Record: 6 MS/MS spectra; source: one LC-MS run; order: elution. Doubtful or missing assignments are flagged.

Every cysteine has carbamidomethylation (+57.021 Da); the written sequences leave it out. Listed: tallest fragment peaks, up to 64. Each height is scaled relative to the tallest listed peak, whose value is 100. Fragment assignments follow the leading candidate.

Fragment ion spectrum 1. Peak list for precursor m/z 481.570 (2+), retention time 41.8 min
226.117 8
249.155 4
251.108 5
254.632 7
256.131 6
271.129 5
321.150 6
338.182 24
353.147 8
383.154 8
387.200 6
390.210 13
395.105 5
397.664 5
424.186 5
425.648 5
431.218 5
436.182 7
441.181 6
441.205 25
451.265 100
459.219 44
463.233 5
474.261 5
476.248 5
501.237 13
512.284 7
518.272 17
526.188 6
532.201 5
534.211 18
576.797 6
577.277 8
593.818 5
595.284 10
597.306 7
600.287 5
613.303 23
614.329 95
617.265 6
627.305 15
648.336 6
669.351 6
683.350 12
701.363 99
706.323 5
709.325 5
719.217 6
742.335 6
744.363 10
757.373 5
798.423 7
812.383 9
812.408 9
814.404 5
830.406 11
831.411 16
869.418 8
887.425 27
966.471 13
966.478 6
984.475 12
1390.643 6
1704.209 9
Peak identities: nothing assigned
Call: unidentified

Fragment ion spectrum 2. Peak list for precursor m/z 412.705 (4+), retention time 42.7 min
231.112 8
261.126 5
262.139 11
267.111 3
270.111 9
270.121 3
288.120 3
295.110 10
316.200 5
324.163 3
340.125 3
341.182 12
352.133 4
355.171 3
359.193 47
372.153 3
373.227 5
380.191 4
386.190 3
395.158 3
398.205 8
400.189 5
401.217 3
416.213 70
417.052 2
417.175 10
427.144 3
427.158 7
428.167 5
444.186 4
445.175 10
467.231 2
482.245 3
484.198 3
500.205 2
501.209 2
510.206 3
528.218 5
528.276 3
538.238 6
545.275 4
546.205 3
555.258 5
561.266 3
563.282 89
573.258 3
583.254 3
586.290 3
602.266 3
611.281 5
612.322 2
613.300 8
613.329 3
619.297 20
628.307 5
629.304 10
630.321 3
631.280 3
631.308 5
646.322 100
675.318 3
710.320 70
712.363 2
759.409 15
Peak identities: nothing assigned
Call: not identified

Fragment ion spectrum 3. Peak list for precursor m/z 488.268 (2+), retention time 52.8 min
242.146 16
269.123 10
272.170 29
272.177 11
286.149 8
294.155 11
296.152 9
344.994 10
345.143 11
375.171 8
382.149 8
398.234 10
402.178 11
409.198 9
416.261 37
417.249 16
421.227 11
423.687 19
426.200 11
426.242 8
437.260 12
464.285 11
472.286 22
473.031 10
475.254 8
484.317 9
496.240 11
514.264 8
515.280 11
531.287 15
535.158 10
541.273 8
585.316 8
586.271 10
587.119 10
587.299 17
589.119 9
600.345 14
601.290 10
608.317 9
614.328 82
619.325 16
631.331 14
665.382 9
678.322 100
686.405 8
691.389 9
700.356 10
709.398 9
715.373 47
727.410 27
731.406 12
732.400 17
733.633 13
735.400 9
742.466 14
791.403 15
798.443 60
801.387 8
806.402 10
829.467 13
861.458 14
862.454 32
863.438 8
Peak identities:
- y3 +LQR, 416.261
- y4 +D, 531.287
- y5 +M[Oxidation], 678.322
- y6 +I, 791.403
- y2-17, 286.149
- y4-17, 514.264
- y5-64, 614.328
- y6-64, 727.410
- y7-64, 798.443
Call: IAIM[Oxidation]DLQR - 0.95
Modified residues: oxidation on M4; Calculated monoisotopic mass: 974.5219 Da; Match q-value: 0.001

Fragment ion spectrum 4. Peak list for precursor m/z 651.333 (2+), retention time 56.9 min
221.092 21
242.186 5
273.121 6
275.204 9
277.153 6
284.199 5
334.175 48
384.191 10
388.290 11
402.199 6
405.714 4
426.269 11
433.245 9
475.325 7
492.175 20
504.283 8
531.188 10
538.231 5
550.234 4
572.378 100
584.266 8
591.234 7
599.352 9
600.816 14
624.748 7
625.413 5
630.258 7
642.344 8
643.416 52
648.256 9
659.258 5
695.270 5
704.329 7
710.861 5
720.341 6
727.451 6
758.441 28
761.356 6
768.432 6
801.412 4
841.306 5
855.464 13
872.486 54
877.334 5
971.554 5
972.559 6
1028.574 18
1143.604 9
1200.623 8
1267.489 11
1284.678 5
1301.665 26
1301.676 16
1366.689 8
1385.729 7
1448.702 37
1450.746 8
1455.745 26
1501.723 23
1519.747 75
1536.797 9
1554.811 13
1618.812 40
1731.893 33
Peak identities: nothing assigned
Call: unknown

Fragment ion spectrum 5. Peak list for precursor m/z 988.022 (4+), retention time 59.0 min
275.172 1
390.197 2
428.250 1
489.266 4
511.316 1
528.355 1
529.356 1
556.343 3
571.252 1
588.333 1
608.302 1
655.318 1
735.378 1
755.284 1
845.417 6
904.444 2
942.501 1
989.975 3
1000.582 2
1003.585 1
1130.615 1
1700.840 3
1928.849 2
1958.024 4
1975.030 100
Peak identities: nothing assigned
Call: unidentified

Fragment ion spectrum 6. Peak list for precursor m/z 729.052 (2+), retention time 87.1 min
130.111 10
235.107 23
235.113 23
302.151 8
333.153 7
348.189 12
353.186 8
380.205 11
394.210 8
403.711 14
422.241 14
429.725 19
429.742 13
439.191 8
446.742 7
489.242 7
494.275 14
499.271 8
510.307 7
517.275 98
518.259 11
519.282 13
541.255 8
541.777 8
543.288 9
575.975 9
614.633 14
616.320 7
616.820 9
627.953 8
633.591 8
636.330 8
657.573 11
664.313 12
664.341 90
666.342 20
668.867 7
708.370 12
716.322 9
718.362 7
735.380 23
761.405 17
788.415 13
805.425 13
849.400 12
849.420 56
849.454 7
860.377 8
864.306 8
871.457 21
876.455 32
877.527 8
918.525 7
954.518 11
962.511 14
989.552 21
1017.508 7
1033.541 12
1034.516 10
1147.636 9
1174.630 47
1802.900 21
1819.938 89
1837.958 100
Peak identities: nothing assigned
Call: no peptide assigned

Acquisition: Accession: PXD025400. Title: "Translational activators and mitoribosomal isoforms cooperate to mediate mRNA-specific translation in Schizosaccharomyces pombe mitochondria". Organism(s): Schizosaccharomyces pombe 927. Proteins were proteolysed with trypsin. The mass spectrometer was timsTOF Pro.